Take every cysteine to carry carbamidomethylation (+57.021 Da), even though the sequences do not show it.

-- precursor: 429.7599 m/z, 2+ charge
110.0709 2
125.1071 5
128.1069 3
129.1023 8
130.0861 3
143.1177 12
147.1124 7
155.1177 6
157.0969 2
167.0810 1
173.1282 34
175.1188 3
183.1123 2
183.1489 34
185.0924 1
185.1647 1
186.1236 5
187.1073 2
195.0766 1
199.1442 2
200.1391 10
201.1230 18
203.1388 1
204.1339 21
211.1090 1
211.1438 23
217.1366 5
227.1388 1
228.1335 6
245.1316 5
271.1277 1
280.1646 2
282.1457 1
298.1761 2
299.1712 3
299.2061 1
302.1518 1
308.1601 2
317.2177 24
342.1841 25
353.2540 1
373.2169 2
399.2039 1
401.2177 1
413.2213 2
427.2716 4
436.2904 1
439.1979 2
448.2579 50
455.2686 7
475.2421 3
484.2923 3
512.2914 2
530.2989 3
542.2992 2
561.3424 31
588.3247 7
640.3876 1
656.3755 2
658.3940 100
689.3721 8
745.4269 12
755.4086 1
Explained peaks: y1-H2O at 129.1023 | y1-NH3 at 130.0861 | y1 at 147.1124 | int SP-CO at 157.0969 | int SP-H2O at 167.0810 | a2 at 173.1282 | b2-H2O at 183.1123 | int PI-CO at 183.1489 | int SP at 185.0924 | y2-H2O at 186.1236 | y2-NH3 at 187.1073 | b2 at 201.1230 | y2 at 204.1339 | int PI at 211.1438 | int IM-CO at 217.1366 | int IM at 245.1316 | b3-H2O at 280.1646 | b3 at 298.1761 | y3-H2O at 299.2061 | int MLG at 302.1518 | y3 at 317.2177 | int PIM at 342.1841 | y7++ at 373.2169 | y4 at 448.2579 | int PIML at 455.2686 | int PIMLG at 512.2914 | b5 at 542.2992 | y5 at 561.3424 | y6 at 658.3940 | y7 at 745.4269
Ranking:
  LSPIMLGK, probability 99%
PTMs: none
Monoisotopic mass: 857.5045 Da
Bonds covered: 7 of 7
Measured neutral mass: 857.505 Da
Order not shown by the fragments: none

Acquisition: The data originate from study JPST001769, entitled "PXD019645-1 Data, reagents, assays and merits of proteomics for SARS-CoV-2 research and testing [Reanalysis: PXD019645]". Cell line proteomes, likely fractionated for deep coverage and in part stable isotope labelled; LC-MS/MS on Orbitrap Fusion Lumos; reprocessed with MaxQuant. The peptides come from proteins digested with trypsin. The measurements were made on Orbitrap Fusion Lumos.